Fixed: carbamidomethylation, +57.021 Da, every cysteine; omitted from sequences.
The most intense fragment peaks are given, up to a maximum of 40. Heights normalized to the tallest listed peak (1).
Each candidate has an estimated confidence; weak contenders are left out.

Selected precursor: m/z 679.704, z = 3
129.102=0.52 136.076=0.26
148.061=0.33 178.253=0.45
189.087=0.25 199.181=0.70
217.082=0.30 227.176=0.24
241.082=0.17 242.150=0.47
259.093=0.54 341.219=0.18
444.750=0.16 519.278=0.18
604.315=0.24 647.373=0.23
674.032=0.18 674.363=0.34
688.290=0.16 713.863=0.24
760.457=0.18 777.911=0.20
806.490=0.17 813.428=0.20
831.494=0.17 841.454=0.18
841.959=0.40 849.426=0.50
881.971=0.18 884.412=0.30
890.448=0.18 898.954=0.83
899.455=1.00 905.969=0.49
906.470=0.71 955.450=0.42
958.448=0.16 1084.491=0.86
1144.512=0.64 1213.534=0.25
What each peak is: 148.06 -> y1+ | 519.28 -> y4+ | 647.37 -> y5+ | 760.46 -> y6+ | 831.49 -> y7+ | 713.86 -> y13++ | 777.91 -> y14++ | 813.43 -> y15++ | 905.97 -> y17++ | 604.32 -> y17+++ | 227.18 -> b2+ | 341.22 -> b3+ | 199.18 -> a2+ | 674.03 -> parent-NH3+++ | 136.08 -> Imm-Y | 674.36 -> parent-NH3+++ M+1 | 906.47 -> y17++ M+1
Proposed peptides:
  LINAAKGSSNSYAIKKKDE	very high, 99%
Calculated monoisotopic mass: 2036.0902 Da
Matched intensity: 36%
Backbone bonds with an ion: 10 of 18
Protein: Small ribosomal subunit protein uS7 (RPS5, P46782)
Protein positions: 177-195
Order taken from the database: G7-Y12, K16-D18

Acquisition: The analysed material came from Homo sapiens. Protein digestion was performed with Glu-C. Instrument: Orbitrap Fusion Lumos (fragmentation by HCD).